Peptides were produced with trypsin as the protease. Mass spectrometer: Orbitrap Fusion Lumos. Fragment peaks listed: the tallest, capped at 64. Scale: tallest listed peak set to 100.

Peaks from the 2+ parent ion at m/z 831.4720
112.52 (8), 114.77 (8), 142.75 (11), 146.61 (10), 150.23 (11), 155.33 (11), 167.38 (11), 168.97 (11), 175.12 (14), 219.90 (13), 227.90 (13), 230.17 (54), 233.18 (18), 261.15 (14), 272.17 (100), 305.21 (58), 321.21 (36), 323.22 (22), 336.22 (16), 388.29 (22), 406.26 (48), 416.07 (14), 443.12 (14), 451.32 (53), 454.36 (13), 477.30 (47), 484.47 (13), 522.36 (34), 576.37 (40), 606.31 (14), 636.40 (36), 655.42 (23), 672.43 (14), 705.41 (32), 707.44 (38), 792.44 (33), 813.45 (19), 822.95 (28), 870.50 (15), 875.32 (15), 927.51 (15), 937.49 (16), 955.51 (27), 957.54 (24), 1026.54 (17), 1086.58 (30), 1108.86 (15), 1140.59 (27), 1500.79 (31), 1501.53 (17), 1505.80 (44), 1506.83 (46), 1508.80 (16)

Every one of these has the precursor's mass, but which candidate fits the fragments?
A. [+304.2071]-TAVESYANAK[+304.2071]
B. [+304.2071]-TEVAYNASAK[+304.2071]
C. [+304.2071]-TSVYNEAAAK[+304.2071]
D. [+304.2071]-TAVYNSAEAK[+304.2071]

A; [+304.2071]-TAVESYANAK[+304.2071].

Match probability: 99%
Ion assignments: 451.32 is y1, 522.36 is y2, 636.40 is y3, 707.44 is y4, 870.50 is y5, 957.54 is y6, 1086.58 is y7, 406.26 is b1, 477.30 is b2, 576.37 is b3, 705.41 is b4, 792.44 is b5, 955.51 is b6, 1026.54 is b7, 1140.59 is b8, 937.49 is b6-18, 927.51 is a6, 822.95 is parent-17^2+, 305.21 is tag ion